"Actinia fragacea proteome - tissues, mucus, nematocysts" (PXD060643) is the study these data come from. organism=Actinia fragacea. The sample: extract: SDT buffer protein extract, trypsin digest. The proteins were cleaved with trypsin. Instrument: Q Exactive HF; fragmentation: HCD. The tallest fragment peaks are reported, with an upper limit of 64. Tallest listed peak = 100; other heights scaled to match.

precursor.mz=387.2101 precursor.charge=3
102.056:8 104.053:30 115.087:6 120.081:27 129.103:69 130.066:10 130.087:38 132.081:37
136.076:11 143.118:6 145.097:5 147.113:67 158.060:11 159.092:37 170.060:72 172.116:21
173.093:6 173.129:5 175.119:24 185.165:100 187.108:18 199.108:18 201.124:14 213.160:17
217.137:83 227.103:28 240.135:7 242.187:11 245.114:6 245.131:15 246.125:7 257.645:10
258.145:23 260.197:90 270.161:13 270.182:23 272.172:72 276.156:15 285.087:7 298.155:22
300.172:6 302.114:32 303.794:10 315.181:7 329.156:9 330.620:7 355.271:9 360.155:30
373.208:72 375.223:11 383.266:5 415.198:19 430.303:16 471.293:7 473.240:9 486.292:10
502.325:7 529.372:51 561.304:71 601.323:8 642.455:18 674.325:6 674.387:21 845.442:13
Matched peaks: 102.056 -> E immonium, 120.081 -> F immonium, 129.103 -> y1-H2O+, 130.087 -> y1-NH3+, 147.113 -> y1+, 159.092 -> W immonium, 187.108 -> y3++, 258.145 -> y2-H2O+, 276.156 -> y2+, 298.155 -> b2-NH3+, 315.181 -> b2+, 329.156 -> b5-NH3++, 360.155 -> internal PFD, 373.208 -> y3+, 473.240 -> internal PFDL, 486.292 -> y4+, 601.323 -> y5+, 674.325 -> b5+, 845.442 -> y7+
Top hit: WKPFDLPEK [very strong]
Mods: none; Calculated monoisotopic mass: 1158.6073 Da; Precursor mass error: +1.0 ppm; Intensity explained: 32%; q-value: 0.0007; Source protein: Homogentisate 1,2-dioxygenase (LOC116303950, A0A6P8IQS8); Residues: 95-103; Order taken from the database: W1-K2, P3-F4